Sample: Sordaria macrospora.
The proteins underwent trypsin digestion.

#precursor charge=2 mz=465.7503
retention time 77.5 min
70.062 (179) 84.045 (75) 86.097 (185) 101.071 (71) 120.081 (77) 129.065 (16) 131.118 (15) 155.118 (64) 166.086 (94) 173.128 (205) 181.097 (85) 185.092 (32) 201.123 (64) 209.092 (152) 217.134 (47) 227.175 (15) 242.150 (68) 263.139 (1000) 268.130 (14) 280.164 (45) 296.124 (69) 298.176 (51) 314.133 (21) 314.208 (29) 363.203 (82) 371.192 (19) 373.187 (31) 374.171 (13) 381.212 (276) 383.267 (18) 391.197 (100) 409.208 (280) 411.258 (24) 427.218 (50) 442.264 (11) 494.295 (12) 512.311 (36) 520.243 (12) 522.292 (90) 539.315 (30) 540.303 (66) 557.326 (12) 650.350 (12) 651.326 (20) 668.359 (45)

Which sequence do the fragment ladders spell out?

Neutral precursor mass: 929.486 Da, from m/z 465.7503 at charge 2+.

y series, reading in from the C-terminus, initial value water plus a proton (19.018):
y1 166.086: +147.068 = F
y2 263.139: +97.053 = P
y3 391.197: +128.058 = Q
MH+ exceeds the last y ion by 539.30, corresponding to an unresolved gap

The b-ion series, read from the N-terminus, with a start of 1.007 (one proton):
b? 314.133: +313.126 = an unresolved gap
b? 427.218: +113.085 = L/I
b? 540.303: +113.085 = L/I
b? 668.359: +128.056 = Q
Step from the last b ion to MH+ less water: 244.12 = a mass that would fit F + P, or L/I + M

These singly charged ions give only part of the sequence: <313.126>LLQPF. Leu and Ile weigh the same, so both are written L.

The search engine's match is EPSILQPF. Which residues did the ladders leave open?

EPS accounts for the 313.126 gap (calc. 313.127).
The whole peptide comes to 929.486 Da, against 929.486 measured.

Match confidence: confident
Fragment ions:
ion	m/z
y1	166.086
y2	263.139
y3	391.197
b3	314.133
b4	427.218
b5	540.303
b6	668.359
y3-H2O	373.187
y3-NH3	374.171
b2-H2O	209.092
b3-H2O	296.124
b4-H2O	409.208
b5-H2O	522.292
b6-H2O	650.350
internal SI-CO	173.128
internal PS	185.092
internal SI	201.123
internal IL	227.175
internal LQ	242.150
internal PSI-H2O	280.164
internal PSI	298.176
internal SIL	314.208
internal PSIL	411.258
internal SILQ	442.264
internal PSILQ	539.315
Imm-E-H2O	84.045
Imm-L/I	86.097
Imm-Q	101.071
Imm-F	120.081